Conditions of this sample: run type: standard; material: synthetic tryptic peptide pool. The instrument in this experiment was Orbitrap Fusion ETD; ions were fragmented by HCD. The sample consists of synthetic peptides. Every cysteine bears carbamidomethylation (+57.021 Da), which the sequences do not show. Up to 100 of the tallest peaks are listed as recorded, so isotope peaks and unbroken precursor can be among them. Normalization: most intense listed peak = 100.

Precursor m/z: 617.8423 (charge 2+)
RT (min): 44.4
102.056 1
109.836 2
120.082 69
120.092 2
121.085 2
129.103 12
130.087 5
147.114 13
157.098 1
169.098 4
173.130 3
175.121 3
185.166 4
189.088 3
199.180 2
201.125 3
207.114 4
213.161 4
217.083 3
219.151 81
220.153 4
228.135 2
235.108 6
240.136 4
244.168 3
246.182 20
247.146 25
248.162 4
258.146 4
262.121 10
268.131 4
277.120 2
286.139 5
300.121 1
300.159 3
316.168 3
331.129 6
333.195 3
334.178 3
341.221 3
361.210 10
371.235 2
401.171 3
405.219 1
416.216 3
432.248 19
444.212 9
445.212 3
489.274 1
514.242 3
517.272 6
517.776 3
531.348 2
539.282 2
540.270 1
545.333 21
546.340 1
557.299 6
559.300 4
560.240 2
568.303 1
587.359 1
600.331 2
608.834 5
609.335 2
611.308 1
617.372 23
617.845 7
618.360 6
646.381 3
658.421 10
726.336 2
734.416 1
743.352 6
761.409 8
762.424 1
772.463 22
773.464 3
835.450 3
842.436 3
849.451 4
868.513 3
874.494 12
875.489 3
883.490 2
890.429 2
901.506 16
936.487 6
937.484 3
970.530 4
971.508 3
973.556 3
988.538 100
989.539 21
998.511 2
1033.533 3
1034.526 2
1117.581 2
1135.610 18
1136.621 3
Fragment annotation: 147.114 (y1 +K), 246.182 (y2 +V), 361.210 (y3 +D), 432.248 (y4 +A), 545.333 (y5 +L), 658.421 (y6 +L), 772.463 (y7 +N), 901.506 (y8 +E), 988.538 (y9 +S), 1135.610 (y10 +F), 568.303 (y10++), 247.146 (b2 +VF), 334.178 (b3 +S), 129.103 (y1-H2O), 130.087 (y1-NH3), 883.490 (y8-H2O), 970.530 (y9-H2O), 559.300 (y10-H2O++), 316.168 (b3-H2O), 560.240 (b5-NH3), 219.151 (a2), 608.834 (precursor-H2O++), 617.845 (precursor++), 189.088 (int(SE-CO)), 207.114 (int(FS-CO)), 217.083 (int(SE)), 228.135 (int(NL)), 235.108 (int(FS)), 286.139 (int(ADV)), 300.159 (int(LAD)), 331.129 (int(SEN)), 341.221 (int(NLL)), 444.212 (int(SENL)), 102.056 (imm E), 120.082 (imm F), 121.085 (imm F isotope), 220.153 (a2 isotope), 445.212 (int(SENL) isotope), 546.340 (y5 isotope), 609.335 (precursor-H2O++ isotope), 773.464 (y7 isotope), 989.539 (y9 isotope), 1136.621 (y10 isotope)
Sequence: VFSENLLADVK (99%)
Modifications: none | Chemical formula: C56H91N13O18 | Monoisotopic mass: 1233.6605 Da | Intensity explained: 73% | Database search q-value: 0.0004 | Peptide ends: one end was not made by the enzyme | Order not fixed by the main ion series: none